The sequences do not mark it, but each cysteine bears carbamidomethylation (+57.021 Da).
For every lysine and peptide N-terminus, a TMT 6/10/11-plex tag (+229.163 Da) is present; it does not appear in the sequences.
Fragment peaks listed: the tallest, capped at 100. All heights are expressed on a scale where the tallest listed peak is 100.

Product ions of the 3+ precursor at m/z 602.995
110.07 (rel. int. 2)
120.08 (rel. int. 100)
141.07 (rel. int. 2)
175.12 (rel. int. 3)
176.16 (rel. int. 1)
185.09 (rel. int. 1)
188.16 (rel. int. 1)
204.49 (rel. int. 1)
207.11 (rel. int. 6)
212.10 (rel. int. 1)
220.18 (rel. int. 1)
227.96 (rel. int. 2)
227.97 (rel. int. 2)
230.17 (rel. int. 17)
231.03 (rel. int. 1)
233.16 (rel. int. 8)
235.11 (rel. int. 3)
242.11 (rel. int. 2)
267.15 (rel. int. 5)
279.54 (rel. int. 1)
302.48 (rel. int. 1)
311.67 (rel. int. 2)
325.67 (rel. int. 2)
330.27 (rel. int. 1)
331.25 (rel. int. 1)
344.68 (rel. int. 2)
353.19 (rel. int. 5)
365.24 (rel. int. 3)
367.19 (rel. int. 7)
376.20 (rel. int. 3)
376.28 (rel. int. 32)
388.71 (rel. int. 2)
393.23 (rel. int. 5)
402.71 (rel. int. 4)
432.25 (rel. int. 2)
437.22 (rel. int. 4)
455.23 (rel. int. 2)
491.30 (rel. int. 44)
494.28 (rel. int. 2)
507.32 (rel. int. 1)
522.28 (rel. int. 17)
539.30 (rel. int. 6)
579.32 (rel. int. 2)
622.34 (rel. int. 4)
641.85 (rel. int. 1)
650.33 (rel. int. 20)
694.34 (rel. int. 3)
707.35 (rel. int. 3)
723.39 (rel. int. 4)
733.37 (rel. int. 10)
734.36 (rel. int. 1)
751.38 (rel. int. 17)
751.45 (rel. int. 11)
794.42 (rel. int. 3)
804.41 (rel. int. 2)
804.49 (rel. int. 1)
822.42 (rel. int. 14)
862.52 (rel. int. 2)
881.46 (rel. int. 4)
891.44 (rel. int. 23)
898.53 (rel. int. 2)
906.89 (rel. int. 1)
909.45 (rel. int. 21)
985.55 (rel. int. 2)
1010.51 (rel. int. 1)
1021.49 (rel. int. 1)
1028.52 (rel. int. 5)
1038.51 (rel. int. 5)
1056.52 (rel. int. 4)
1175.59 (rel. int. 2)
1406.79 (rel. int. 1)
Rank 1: YEQTASFFIDK
How sure: 99%
PTMs: only the fixed ones | Elemental formula: C79[13C]8H129N15[15N]2O24 | Theoretical neutral mass: 1805.9605 Da | Backbone bonds with an ion: 9 of 10
Ion assignments:
Imm-F 120.08
int(SF-28) 207.11
tag ion 230.17
int(SF) 235.11
a1 365.24
y1 376.28
b1 393.23
y2 491.30
a2 494.28
b2 522.28
a3 622.34
b3 650.33
a4 723.39
b4-18 733.37
b4-17 734.36
b4 751.38
y4 751.45
a5 794.42
b5-18 804.41
b5 822.42
a6 881.46
b6-18 891.44
y5 898.53
b6 909.45
y6 985.55
a7 1028.52
b7-18 1038.51
b7 1056.52

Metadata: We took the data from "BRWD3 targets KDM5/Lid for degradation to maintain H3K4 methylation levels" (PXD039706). Source organism: Drosophila melanogaster. Sample conditions: material: embryos; time: 18-24 h after egg laying; extract: anti-HA immunoprecipitation; mixed conditions: BRWD3-HA IP and Oregon-R control IP, 3 replicates each. Protease for the digest: trypsin. Peptides were fragmented with HCD and the spectra were recorded on Orbitrap Fusion.